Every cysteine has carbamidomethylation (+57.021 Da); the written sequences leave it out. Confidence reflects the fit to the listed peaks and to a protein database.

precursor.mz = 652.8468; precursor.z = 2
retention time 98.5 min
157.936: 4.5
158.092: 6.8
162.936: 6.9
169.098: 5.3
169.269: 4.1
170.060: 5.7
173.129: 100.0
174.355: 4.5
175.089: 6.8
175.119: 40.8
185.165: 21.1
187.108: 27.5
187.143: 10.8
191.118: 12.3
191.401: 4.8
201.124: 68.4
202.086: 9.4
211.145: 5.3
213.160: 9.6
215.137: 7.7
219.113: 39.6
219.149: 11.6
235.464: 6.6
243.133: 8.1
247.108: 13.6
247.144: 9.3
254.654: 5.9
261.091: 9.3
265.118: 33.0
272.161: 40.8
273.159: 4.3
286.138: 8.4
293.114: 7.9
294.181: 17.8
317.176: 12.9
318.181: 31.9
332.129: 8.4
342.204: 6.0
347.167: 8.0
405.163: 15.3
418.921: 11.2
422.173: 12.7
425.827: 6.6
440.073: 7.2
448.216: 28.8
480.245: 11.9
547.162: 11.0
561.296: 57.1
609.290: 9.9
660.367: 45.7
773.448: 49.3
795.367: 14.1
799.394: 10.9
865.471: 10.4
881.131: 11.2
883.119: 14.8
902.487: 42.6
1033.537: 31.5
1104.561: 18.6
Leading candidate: SLAMELVLTGDR
Match probability: 99%
PTMs: none
Precursor error: -1.2 ppm
Bond coverage: 9 of 11
Precursor neutral mass: 1303.679 Da
Matched peaks: 158.092: y1-NH3, 173.129: a2, 175.119: y1, 185.165: int LV-CO, 187.143: int LT-CO, 201.124: b2, 213.160: int LV, 215.137: int LT, 243.133: int EL, 261.091: int ME, 272.161: b3, 332.129: int AME, 342.204: int ELV, 347.167: y3, 448.216: y4, 561.296: y5, 660.367: y6, 773.448: y7, 902.487: y8, 1033.537: y9, 1104.561: y10

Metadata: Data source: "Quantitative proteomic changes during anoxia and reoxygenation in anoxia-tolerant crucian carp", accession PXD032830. Conditions of this sample: organism: Carassius carassius. Digestion of the proteins employed trypsin. The data come from Q Exactive.